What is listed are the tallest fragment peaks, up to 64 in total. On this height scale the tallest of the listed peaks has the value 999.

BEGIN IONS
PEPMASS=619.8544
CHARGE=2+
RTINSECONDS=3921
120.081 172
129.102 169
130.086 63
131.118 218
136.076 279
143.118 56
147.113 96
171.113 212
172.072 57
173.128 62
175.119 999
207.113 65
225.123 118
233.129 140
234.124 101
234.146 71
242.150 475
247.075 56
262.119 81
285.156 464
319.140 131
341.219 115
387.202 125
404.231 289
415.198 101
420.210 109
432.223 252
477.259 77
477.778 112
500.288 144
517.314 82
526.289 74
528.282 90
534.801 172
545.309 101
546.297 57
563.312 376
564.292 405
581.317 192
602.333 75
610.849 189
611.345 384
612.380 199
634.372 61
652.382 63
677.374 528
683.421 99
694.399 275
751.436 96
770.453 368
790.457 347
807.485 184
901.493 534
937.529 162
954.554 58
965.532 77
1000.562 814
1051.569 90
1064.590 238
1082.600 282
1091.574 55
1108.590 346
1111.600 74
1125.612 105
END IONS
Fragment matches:
175.12: y1
581.32: y4
694.40: y5
807.49: y6
954.55: y7
477.78: y7^2+
534.80: y8^2+
1125.61: y9
563.31: y9^2+
171.11: b2
285.16: b3
432.22: b4
545.31: b5
1064.59: b9
477.26: y3-NH3
564.29: y4-NH3
677.37: y5-NH3
790.46: y6-NH3
937.53: y7-NH3
1051.57: y8-NH3
526.29: y8-NH3^2+
1108.59: y9-NH3
415.20: b4-NH3
528.28: b5-NH3
143.12: a2
404.23: a4
517.31: a5
610.85: prec-H2O^2+
611.35: prec-NH3^2+
172.07: int(GN)
234.12: int(NF-CO)
262.12: int(NF)
319.14: int(GNF)
120.08: imm(F)
136.08: imm(Y)
Best hit: IGNFLLSYRR, almost certain, 99%
PTMs: none | Formula: C57H91N17O14 | Calculated monoisotopic mass: 1237.6931 Da | Mass error: +0.9 ppm | Intensity explained: 61% | Bonds covered: 7 of 9 | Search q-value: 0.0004 | Protein: Saxitoxin and tetrodotoxin-binding protein 1 (A0A8C4IPC3) | Order taken from the database: S7-R9

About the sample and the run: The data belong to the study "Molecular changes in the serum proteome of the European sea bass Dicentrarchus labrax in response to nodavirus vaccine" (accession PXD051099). Species of origin: Dicentrarchus labrax. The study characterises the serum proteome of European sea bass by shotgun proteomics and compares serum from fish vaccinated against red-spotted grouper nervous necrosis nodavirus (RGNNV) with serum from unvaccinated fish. Conditions of this sample: material: blood serum. Digestion of the proteins employed trypsin. The data come from Orbitrap Exploris 480.